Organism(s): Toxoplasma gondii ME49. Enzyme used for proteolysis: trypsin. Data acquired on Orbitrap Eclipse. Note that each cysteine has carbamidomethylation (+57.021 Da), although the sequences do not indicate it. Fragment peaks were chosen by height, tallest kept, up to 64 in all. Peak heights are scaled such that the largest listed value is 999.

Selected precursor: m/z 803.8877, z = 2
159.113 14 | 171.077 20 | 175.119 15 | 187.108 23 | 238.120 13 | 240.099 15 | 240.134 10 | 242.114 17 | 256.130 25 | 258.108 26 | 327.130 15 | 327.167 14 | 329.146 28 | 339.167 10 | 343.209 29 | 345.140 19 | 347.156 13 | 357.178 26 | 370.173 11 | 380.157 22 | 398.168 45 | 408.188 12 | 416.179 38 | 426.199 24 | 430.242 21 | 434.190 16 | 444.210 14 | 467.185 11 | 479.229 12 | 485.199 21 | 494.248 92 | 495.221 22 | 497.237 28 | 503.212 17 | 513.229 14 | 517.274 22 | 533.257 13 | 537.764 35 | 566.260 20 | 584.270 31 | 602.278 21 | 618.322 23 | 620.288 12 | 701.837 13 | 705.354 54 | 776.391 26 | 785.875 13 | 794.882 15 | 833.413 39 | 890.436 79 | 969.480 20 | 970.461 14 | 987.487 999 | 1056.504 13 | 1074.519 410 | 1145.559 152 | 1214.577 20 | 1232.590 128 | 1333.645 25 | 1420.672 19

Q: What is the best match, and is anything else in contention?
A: {"VSSTSASPGGASTSSPAR": "99%"}

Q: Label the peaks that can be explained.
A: 159.11 -> a2, 175.12 -> y1, 187.11 -> b2, 242.11 -> internal SPG, 256.13 -> b3-H2O, 343.21 -> y3, 347.16 -> internal STSA, 357.18 -> b4-H2O, 370.17 -> internal PGGAS, 430.24 -> y4, 444.21 -> b5-H2O, 494.25 -> y11++, 517.27 -> y5, 533.26 -> b6, 537.76 -> y12++, 602.28 -> b7-H2O, 618.32 -> y6, 620.29 -> b7, 701.84 -> y16-H2O++, 705.35 -> y7, 776.39 -> y8, 794.88 -> p-H2O++, 833.41 -> y9, 890.44 -> y10, 969.48 -> y11-H2O, 970.46 -> y11-NH3, 987.49 -> y11, 1056.50 -> y12-H2O, 1074.52 -> y12, 1145.56 -> y13, 1214.58 -> y14-H2O, 1232.59 -> y14, 1333.65 -> y15, 1420.67 -> y16

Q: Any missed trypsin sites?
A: No missed cleavages.

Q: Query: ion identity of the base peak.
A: Peak m/z 987.487 -> y11: the last 11 residues (PGGASTSSPAR), charge 1+.

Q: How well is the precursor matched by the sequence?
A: Theory gives m/z 803.8870; the error is then +0.9 ppm.

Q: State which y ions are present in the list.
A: y1, y3, y4, y5, y6, y7, y8, y9, y10, y11, y12, y13, y14, y15 and y16.